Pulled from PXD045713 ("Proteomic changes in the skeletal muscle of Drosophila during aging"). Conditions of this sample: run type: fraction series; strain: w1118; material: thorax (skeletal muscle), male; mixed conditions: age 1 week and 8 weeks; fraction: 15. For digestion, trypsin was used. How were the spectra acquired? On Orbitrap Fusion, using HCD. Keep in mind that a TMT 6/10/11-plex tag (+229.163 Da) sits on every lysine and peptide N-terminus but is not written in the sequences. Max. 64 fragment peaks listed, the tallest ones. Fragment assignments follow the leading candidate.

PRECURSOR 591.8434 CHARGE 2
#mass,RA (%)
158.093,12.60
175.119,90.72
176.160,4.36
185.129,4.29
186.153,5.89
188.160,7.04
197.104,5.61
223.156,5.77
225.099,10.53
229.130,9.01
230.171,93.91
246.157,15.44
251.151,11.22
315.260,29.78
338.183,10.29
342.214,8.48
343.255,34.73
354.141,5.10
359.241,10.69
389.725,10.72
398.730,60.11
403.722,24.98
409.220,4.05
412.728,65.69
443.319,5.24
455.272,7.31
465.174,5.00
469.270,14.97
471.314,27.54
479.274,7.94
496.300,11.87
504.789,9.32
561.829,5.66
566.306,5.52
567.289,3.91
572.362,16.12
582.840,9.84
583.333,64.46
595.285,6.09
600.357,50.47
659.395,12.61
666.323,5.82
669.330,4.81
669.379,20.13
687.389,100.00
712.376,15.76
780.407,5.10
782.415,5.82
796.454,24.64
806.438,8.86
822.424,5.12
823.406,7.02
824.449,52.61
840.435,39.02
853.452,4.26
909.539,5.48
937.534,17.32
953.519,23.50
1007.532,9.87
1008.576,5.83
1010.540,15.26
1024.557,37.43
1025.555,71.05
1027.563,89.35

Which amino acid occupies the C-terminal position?
Arginine, symbol R.

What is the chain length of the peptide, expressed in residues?
Its length is 8 residues.

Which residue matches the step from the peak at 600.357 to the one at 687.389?
A difference of 87.032 is observed; it matches serine (S), residue mass 87.032.

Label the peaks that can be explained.
175.12 -> y1 | 246.16 -> y2 | 359.24 -> y3 | 496.30 -> y4 | 583.33 -> y5 | 712.38 -> y6 | 840.44 -> y7 | 343.26 -> b1 | 471.31 -> b2 | 600.36 -> b3 | 687.39 -> b4 | 824.45 -> b5 | 412.73 -> b5++ | 937.53 -> b6 | 469.27 -> b6++ | 1008.58 -> b7 | 504.79 -> b7++ | 158.09 -> y1-NH3 | 229.13 -> y2-NH3 | 342.21 -> y3-NH3 | 479.27 -> y4-NH3 | 566.31 -> y5-NH3 | 822.42 -> y7-H2O | 823.41 -> y7-NH3 | 669.38 -> b4-H2O | 806.44 -> b5-H2O | 403.72 -> b5-H2O++ | 315.26 -> a1 | 443.32 -> a2 | 572.36 -> a3 | 659.40 -> a4 | 796.45 -> a5 | 909.54 -> a6 | 582.84 -> parent-H2O++ | 185.13 -> int LA | 197.10 -> int SH-CO | 223.16 -> int HL-CO | 225.10 -> int SH | 251.15 -> int HL | 338.18 -> int SHL | 354.14 -> int ESH | 409.22 -> int SHLA | 230.17 -> cleaved tag

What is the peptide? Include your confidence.
LQESHLAR
Conf.: 99%

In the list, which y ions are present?
y1, y2, y3, y4, y5, y6 and y7.

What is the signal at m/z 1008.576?
The ion observed at m/z 1008.576 is b7. It represents the first 7 residues (LQESHLA), charge 1+.

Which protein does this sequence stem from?
Protein MIX23 (CG15881-RA, B5X542), residues 54 to 61; number of other genes with the same peptide: 1.

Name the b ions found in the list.
b1, b2, b3, b4, b5, b6 and b7.